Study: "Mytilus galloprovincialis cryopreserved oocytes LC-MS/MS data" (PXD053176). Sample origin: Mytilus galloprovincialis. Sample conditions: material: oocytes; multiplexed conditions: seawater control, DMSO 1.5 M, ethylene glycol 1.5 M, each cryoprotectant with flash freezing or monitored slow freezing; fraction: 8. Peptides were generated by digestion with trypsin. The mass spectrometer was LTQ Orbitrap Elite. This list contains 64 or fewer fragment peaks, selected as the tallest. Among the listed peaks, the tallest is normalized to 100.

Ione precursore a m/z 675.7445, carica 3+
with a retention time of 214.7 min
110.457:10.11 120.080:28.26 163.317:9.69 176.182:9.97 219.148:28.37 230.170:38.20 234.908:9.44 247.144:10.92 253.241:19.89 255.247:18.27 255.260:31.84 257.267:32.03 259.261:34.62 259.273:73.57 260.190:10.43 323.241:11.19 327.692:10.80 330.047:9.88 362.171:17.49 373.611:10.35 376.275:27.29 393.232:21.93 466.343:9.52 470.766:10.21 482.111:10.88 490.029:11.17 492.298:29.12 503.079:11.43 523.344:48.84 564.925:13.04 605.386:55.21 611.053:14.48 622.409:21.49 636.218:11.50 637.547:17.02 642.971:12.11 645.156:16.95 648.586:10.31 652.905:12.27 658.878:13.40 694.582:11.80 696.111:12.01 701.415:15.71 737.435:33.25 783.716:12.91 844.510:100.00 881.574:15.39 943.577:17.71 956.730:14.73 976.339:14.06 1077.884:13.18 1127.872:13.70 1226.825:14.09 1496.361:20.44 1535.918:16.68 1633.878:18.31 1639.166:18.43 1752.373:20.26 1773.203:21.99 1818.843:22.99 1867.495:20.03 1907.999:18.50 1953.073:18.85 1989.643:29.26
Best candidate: [TMT6plex]-YVLAPAVVFVDVFK[TMT6plex]
Chance of being right: 0.99
Theoretical neutral mass: 2024.2116 Da
Share of listed intensity explained: 33%
Bond coverage: 9 of 13
From protein: Phosphonoacetaldehyde hydrolase (MGAL_10B010290, A0A8B6CX63)
Residues: 65-78
Taxon: Mytilus galloprovincialis
Measured neutral mass: 2024.212 Da
Order not fixed by the main ion series: A4-A6, V8-V10
Matched peaks: {"376.275": "y1", "523.344": "y2", "622.409": "y3", "737.435": "y4", "393.232": "b1", "492.298": "b2", "605.386": "b3", "844.510": "b6", "943.577": "b7", "362.171": "int. FVD", "120.080": "imm. F", "230.170": "tag ion"}